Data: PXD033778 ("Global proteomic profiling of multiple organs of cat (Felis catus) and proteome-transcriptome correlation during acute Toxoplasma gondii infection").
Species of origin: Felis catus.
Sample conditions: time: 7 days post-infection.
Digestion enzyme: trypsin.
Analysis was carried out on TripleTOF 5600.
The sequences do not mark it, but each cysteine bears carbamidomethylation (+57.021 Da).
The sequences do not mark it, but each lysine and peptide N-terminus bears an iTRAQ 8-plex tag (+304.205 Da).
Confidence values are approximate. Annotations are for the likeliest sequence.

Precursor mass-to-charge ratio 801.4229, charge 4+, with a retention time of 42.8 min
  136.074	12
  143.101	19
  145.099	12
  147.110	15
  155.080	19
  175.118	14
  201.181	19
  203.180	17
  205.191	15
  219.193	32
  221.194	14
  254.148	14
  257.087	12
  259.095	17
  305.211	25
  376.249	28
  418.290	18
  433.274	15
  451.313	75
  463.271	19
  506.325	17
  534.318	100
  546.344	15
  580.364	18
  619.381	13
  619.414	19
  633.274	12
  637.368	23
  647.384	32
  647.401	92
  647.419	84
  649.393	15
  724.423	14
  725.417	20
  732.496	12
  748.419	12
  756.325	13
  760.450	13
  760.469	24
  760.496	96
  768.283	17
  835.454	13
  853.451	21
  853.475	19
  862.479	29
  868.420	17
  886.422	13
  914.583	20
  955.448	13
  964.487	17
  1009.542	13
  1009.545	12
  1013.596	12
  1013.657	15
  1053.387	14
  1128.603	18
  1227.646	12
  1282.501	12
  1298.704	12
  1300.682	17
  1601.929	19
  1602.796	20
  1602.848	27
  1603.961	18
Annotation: 451.31 -> y1 +K | 580.36 -> y2 +E | 724.42 -> y4 +SG | 853.45 -> y5 +E | 1128.60 -> y7 +FQ | 1227.65 -> y8 +V | 376.25 -> b1 +A | 534.32 -> b3 +SA | 647.40 -> b4 +I | 760.50 -> b5 +L | 619.38 -> y3-H2O | 835.45 -> y5-H2O | 964.49 -> y6-NH3 | 506.33 -> a3 | 732.50 -> a5 | 254.15 -> internal PGV | 305.21 -> cleaved tag
Match: ASAILPGVSDSETLSNEVFQESGEK (fairly confident, 90%)
Monoisotopic mass: 3201.6502 Da; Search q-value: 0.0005; Organism: Felis catus; Precursor neutral mass: 3201.662 Da